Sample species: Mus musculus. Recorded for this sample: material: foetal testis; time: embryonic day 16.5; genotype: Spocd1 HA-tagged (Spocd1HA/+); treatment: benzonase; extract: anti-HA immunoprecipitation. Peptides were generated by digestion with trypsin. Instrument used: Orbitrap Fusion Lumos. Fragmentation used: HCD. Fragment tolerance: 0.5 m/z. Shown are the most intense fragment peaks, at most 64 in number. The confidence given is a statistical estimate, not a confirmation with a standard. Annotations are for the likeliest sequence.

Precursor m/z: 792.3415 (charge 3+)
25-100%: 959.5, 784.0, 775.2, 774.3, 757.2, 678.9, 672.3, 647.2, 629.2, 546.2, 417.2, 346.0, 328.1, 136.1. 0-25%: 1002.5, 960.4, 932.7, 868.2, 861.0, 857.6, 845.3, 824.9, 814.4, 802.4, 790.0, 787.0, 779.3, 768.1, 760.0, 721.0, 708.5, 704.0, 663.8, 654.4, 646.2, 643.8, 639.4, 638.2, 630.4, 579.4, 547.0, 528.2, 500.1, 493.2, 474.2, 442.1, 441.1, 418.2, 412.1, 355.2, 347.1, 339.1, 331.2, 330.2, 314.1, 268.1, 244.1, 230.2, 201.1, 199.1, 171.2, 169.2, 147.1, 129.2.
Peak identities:
Y immonium: 136.1
y1: 147.1
b3-NH3: 314.1
b6++: 328.1
b3: 331.2
b4-H2O: 441.1
b4-NH3: 442.1
y3: 493.2
y10++: 643.8
y11++ or b12++: 708.5
y6: 774.3
b8-H2O: 779.3
y12++: 790.0
y7: 845.3
y14++: 861.0
Peptide: QSDQPVAAYEYYDAGSHWC(+57.02)K [0.99]
Theoretical neutral mass: 2373.9961 Da | Precursor mass error: +2.8 ppm | Protein match: Zinc finger protein 318 (Znf318, Q99PP2) | Position in protein: 1072-1091 | Measured neutral mass: 2374.003 Da | Residues the ladder does not order: Q1-D3, Q4-V6, Y9-E10, Y11-D13, G15-H17, W18-C19